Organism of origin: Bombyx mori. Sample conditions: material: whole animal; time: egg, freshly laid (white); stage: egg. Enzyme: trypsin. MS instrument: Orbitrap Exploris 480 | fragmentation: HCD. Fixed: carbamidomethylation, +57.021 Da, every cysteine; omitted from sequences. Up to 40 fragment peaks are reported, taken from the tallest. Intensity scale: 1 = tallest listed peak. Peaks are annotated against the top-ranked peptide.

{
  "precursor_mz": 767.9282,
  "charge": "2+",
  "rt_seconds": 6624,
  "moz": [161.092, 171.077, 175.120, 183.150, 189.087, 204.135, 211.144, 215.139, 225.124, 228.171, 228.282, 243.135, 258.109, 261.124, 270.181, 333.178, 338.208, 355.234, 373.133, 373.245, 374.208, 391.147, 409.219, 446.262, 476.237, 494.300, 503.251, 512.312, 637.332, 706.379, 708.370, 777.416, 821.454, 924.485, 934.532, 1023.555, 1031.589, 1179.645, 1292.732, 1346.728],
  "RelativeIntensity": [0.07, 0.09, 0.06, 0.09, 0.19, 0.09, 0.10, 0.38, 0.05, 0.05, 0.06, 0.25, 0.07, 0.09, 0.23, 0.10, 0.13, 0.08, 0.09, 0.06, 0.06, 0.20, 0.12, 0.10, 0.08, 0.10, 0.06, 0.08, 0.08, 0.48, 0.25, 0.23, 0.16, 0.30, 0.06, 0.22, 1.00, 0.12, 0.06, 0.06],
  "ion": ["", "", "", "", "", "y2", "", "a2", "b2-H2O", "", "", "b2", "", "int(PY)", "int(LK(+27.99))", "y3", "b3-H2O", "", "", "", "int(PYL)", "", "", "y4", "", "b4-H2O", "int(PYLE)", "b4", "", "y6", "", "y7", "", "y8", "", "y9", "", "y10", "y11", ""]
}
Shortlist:
1. EILK(+27.99)VFAPYLEGK (prob. 0.90)
Modified residues: formylation on K4
Formula: C74H115N15O20
Calculated monoisotopic mass: 1533.8443 Da
Precursor mass error: -1.6 ppm
Bonds covered: 9 of 12
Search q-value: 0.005
Measured neutral mass: 1533.842 Da